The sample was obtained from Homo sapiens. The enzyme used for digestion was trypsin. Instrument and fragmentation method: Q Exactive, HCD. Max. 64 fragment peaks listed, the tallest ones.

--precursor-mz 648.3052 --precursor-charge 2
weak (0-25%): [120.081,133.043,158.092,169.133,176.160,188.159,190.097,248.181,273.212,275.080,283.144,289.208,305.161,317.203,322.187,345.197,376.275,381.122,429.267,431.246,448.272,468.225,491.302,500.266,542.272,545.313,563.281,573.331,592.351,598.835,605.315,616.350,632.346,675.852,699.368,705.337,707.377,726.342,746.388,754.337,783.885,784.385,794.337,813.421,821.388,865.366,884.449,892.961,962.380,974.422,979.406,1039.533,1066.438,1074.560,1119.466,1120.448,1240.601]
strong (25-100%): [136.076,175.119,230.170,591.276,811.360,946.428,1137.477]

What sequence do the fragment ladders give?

From precursor m/z 648.3052 and charge 2+, the neutral mass comes to 1294.596 Da.

y ladder as read from the C-terminus, with water plus a proton (19.018) as the base:
y1 175.119: +156.101 = R
y2 322.187: +147.068 = F
y4 542.272: +220.085 = possibly G + Y (order not shown)
y5 705.337: +163.065 = Y
y6 865.366: +160.029 = C(+57.02)
y7 979.406: +114.040 = N
Intact peptide (MH+) less the final y ion: 316.20 = S with the terminal +229.16

b ladder, read from the N-terminal end, beginning with a proton (1.007):
b1 317.203: +316.196 = S with the terminal +229.16
b2 431.246: +114.043 = N
b3 591.276: +160.030 = C(+57.02)
b4 754.337: +163.061 = Y
b5 811.360: +57.023 = G
b6 974.422: +163.062 = Y
End of the b ladder to MH+ - H2O: 303.17 = possibly F + R (order not shown)

(tmt)-SNC(cam)YGYFR matches; calculated mass 1294.597 Da.

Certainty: 99%
Peak assignments:
175.12,y1
322.19,y2
542.27,y4
705.34,y5
865.37,y6
979.41,y7
317.20,b1
431.25,b2
591.28,b3
754.34,b4
811.36,b5
974.42,b6
158.09,y1-NH3
305.16,y2-NH3
468.23,y3-NH3
962.38,y7-NH3
794.34,b5-NH3
289.21,a1
563.28,a3
726.34,a4
946.43,a6
275.08,int NC(cam)
381.12,int C(cam)YG
120.08,imm(F)
133.04,imm(C(cam))
136.08,imm(Y)
230.17,cleaved tag